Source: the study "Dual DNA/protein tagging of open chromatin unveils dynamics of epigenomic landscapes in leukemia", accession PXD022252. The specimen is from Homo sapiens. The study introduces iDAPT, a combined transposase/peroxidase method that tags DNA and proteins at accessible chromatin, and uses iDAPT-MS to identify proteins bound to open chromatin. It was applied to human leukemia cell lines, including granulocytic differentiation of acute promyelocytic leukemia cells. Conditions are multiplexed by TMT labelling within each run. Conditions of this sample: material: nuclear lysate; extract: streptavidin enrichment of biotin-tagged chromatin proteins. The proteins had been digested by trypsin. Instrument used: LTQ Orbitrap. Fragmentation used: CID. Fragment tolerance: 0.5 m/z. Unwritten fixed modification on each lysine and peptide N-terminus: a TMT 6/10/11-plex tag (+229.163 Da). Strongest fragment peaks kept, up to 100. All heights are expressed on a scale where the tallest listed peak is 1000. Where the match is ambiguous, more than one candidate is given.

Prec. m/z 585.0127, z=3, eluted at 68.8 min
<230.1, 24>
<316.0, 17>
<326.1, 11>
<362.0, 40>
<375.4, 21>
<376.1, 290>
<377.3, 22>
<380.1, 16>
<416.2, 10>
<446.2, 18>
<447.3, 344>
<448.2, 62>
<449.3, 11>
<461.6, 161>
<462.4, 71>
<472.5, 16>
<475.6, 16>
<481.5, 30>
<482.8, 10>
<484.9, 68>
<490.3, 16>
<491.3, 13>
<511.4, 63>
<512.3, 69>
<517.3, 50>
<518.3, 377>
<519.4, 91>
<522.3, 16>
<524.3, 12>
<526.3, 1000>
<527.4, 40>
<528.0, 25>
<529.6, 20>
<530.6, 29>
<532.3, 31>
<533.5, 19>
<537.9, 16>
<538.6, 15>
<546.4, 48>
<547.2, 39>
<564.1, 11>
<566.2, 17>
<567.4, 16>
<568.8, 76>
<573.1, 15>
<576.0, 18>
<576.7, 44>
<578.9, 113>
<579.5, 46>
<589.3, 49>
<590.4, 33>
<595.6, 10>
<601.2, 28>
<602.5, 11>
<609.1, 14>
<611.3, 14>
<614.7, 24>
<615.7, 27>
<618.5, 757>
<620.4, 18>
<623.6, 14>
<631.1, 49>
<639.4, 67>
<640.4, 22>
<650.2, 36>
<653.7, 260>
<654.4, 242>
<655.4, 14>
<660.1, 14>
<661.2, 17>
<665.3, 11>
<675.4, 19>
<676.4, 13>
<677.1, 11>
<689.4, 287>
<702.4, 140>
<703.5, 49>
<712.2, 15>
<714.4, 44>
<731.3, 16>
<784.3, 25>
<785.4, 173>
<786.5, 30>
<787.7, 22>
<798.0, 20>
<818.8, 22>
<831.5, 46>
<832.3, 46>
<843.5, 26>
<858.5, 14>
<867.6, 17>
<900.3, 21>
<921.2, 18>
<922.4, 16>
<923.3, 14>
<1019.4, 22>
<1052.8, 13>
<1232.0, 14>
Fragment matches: y1 (376.1), y2 (447.3), y3 (518.3), y4 (589.3), y5 (702.4), y6 (831.5), y7(2+) (484.9), y9(2+) (576.7), b3 (601.2), b4 (714.4), b5 (785.4), b6(2+) (461.6), b7(2+) (526.3), b9(2+) (618.5), b10(2+) (653.7), b11(2+) (689.4), p-H2O(3+) (578.9), y1 iso1 (377.3), y2 iso1 (448.2), y3 iso1 (519.4), y5 iso1 (703.5), b5 iso1 (786.5)
Suggested sequence: IQ[Deamidated]ELAHELAAAK [95%]
Bonds covered: 9 of 11 | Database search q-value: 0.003 | Residues whose order the peaks leave open: I1-E3